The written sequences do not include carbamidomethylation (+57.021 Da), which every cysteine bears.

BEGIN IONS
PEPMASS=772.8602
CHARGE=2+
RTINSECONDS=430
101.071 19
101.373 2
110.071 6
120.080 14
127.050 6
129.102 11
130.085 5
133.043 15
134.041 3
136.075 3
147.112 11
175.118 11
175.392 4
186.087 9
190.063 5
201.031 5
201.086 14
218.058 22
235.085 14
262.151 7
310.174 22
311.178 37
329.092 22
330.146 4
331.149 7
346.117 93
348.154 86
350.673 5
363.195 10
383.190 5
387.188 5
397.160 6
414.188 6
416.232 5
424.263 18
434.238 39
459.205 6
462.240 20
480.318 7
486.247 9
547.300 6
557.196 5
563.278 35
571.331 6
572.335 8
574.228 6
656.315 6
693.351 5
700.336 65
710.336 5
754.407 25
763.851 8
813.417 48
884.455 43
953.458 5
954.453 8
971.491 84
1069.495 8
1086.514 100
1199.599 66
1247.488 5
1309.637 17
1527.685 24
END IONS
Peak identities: y1 +R (175.118), y2 +S (262.151), y3 +T (363.195), y4 +A (434.238), y5 +E (563.278), y6 +H (700.336), y7 +L (813.417), y8 +A (884.455), y9 +S (971.491), y9 2+ (486.247), y10 +D (1086.514), y11 +L (1199.599), b2 +CG (218.058), b3 +Q (346.117), b4 +L (459.205), b5 +D (574.228), y9-NH3 (954.453), y10-NH3 (1069.495), y12-H2O (1309.637), b3-NH3 (329.092), b5-NH3 (557.196), a1 (133.043), a2 (190.063), p-H2O 2+ (763.851), internal-GQ (186.087), internal-EA (201.086), internal-LDSA (387.188), immonium Q (101.071), immonium H (110.071)
Sequences that fit:
1) CGQLDSALHEATSR (near certain, 99%)
Modified residues: only the fixed ones | Precursor mass error: +0.6 ppm | Explained intensity: 66% | Bonds covered: 12 of 13 | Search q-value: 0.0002 | Neutral mass: 1543.706 Da | Order not fixed by the main ion series: C1-G2

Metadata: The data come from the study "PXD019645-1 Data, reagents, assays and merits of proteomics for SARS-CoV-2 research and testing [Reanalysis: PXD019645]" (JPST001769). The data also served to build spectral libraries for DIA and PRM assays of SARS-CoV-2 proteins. For digestion, trypsin was used. Acquisition was done on Orbitrap Fusion Lumos.